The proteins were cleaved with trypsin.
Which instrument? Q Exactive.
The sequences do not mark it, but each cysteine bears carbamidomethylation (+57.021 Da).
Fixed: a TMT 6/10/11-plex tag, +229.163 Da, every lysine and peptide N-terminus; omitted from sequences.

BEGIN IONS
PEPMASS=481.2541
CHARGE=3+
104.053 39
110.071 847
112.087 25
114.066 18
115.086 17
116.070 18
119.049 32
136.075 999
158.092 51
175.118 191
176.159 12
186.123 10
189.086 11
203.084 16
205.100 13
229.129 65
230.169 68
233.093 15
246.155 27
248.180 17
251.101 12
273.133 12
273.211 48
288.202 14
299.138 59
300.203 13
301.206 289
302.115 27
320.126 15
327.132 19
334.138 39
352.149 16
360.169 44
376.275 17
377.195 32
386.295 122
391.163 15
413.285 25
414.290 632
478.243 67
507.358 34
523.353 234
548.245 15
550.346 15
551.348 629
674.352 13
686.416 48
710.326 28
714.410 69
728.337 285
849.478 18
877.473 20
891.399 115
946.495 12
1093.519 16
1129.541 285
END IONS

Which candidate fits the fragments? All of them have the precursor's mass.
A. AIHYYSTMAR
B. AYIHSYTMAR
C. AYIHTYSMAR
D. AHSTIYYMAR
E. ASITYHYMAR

A fits best. Matched b and y ion counts: 11 for A, 7 for B, 6 for C, 4 for D and 4 for E.

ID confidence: 0.99
Fragment assignments: 104.053 -> Imm-M, 110.071 -> Imm-H, 112.087 -> Imm-R-NH3, 136.075 -> Imm-Y, 158.092 -> y1-NH3, 175.118 -> y1, 189.086 -> int. ST, 203.084 -> int. MA, 205.100 -> int. TM-CO, 229.129 -> y2-NH3, 230.169 -> whole tag, 233.093 -> int. TM, 246.155 -> y2, 251.101 -> int. YS, 273.211 -> a1, 299.138 -> int. YY-CO, 301.206 -> b1, 302.115 -> int. STM-H2O, 320.126 -> int. STM, 327.132 -> int. YY, 334.138 -> int. YST-H2O, 352.149 -> int. YST, 360.169 -> y3-NH3, 377.195 -> y3, 386.295 -> a2, 391.163 -> int. STMA, 414.290 -> b2, 478.243 -> y4, 523.353 -> a3, 548.245 -> y5-NH3, 551.348 -> b3, 686.416 -> a4, 710.326 -> y6-H2O, 714.410 -> b4, 728.337 -> y6, 849.478 -> a5, 877.473 -> b5, 891.399 -> y7, 946.495 -> b6-H2O